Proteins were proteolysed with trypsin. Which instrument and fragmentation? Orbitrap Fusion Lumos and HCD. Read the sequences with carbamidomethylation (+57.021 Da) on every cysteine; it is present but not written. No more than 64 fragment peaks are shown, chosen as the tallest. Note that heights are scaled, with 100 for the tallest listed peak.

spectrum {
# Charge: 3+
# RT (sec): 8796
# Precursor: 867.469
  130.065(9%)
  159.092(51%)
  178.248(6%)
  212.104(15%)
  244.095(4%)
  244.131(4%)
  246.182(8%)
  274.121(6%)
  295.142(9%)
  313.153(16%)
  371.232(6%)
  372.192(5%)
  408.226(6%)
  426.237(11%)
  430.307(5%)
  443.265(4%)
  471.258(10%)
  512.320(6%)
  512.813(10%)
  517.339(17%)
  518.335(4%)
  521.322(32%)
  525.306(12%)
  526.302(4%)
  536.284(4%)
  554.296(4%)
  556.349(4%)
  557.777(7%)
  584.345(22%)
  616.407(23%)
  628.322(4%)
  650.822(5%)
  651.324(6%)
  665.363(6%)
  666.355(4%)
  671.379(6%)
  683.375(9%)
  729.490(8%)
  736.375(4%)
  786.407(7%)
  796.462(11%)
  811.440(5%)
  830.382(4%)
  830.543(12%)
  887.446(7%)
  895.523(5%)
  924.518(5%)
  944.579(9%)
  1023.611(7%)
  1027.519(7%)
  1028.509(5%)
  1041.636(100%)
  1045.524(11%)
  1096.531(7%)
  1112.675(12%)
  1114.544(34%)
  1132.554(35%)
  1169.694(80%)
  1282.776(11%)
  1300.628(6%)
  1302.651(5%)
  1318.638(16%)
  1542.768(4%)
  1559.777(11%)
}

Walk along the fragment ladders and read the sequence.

The 3+ precursor at m/z 867.469 corresponds to a neutral mass of 2599.385 Da.

y ions read from the C-terminal end; the starting point is water plus a proton (19.018):
y2 246.182: +227.164 = possibly K + V (order not shown)
y4 430.307: +184.125 = possibly A + L/I (order not shown)
y5 517.339: +87.032 = S
y6 616.407: +99.068 = V
y7 729.490: +113.083 = L/I
y8 830.543: +101.053 = T
y9 944.579: +114.036 = N
y10 1041.636: +97.057 = P
y11 1112.675: +71.039 = A
y12 1169.694: +57.019 = G
y13 1282.776: +113.082 = L/I
Last y -> MH+ (whole peptide): 1317.62 = a stretch that the mass alone does not identify

b series from the N-terminal end, starting value H+ (1.007):
b2 244.131: +243.124 = possibly D + K, or R + S (order not shown)
b3 372.192: +128.061 = Q
b4 471.258: +99.066 = V
b5 584.345: +113.087 = L/I
b6 671.379: +87.034 = S
b7 786.407: +115.028 = D
b8 887.446: +101.039 = T
b10 1045.524: +158.078 = possibly A + S, or G + T (order not shown)
b11 1132.554: +87.030 = S
b12 1318.638: +186.084 = W
b? 1559.777: +241.139 = possibly L/I + Q (order not shown)

What the steps support is <gap 243.124>QVLSDT<gap 158.078>SWLGAPNTLVS<gap 184.125><gap 227.164>; they leave the rest open. Leu and Ile weigh the same, so both are written L.

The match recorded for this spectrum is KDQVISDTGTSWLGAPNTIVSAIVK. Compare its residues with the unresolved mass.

243.124 Da is KD, whose residues add up to 243.122.
158.078 Da is GT, whose residues add up to 158.069.
184.125 Da is AI, whose residues add up to 184.121.
227.164 Da is VK, whose residues add up to 227.163.
Calculated mass 2599.386 Da; observed 2599.385 Da.

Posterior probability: 0.99
Identified fragments: 246.182 -> y2, 430.307 -> y4, 517.339 -> y5, 616.407 -> y6, 729.490 -> y7, 830.543 -> y8, 944.579 -> y9, 1041.636 -> y10, 521.322 -> y10^2, 1112.675 -> y11, 1169.694 -> y12, 1282.776 -> y13, 244.131 -> b2, 372.192 -> b3, 471.258 -> b4, 584.345 -> b5, 671.379 -> b6, 786.407 -> b7, 887.446 -> b8, 1045.524 -> b10, 1132.554 -> b11, 1318.638 -> b12, 1559.777 -> b15, 1023.611 -> y10-H2O, 512.320 -> y10-H2O^2, 512.813 -> y10-NH3^2, 1027.519 -> b10-H2O, 1028.509 -> b10-NH3, 1114.544 -> b11-H2O, 557.777 -> b11-H2O^2, 1300.628 -> b12-H2O, 650.822 -> b12-H2O^2, 1542.768 -> b15-NH3, 443.265 -> a4, 556.349 -> a5, 212.104 -> internal PN, 244.095 -> internal DQ, 274.121 -> internal SW, 295.142 -> internal PNT-H2O, 313.153 -> internal PNT, 371.232 -> internal IVSA, 426.237 -> internal PNTI, 525.306 -> internal PNTIV, 159.092 -> imm W, 651.324 -> b12-H2O^2 13C